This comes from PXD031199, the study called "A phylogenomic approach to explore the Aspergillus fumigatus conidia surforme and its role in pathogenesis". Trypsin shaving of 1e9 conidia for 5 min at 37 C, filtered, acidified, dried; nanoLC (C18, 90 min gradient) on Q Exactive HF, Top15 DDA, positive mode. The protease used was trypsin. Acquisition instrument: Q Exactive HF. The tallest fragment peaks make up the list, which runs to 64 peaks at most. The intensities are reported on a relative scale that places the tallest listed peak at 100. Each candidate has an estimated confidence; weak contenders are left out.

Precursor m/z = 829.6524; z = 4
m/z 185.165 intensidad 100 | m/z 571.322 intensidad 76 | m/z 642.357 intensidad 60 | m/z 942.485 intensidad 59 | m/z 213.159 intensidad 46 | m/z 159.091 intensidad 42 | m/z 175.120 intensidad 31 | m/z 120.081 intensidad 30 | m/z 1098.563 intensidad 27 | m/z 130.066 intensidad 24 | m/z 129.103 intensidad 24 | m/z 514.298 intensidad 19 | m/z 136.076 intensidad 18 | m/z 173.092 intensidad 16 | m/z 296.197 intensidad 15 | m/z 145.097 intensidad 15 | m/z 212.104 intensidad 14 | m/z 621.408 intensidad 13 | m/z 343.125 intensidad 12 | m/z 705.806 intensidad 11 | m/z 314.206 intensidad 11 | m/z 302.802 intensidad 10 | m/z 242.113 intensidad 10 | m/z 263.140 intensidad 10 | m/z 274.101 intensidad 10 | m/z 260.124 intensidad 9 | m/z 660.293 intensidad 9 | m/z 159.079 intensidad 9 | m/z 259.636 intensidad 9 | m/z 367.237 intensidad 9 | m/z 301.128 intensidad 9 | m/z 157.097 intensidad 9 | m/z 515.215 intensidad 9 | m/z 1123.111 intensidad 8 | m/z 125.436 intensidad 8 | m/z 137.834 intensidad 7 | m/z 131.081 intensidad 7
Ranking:
* VITASADSIWVNDRDANNQM(+15.99)GVNWAGPIER [90%]
Modifications: oxidation on M20 | Monoisotopic mass: 3314.5738 Da | Mass error: +2.0 ppm | Share of listed intensity explained: 74% | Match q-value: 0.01 | Source protein: Glycosyl hydrolase, putative (AFUA_2G00680, Q4WIT8) | Protein positions: 326-355 | Neutral mass: 3314.580 Da | Order not fixed by the main ion series: V1-I2, A4-M20, G21-V22, N23-W24, P27-E29
Ion assignments:
int GV-CO 129.103
int TA-CO 145.097
int GV 157.097
immonium W 159.091
int TA 173.092
y1 175.120
a2 185.165
b2 213.159
int TAS-H2O 242.113
int TAS 260.124
int SAD 274.101
b3-H2O 296.197
int NW 301.128
b3 314.206
b4-H2O 367.237
y4 514.298
y5 571.322
y6 642.357
y8 942.485
y10 1098.563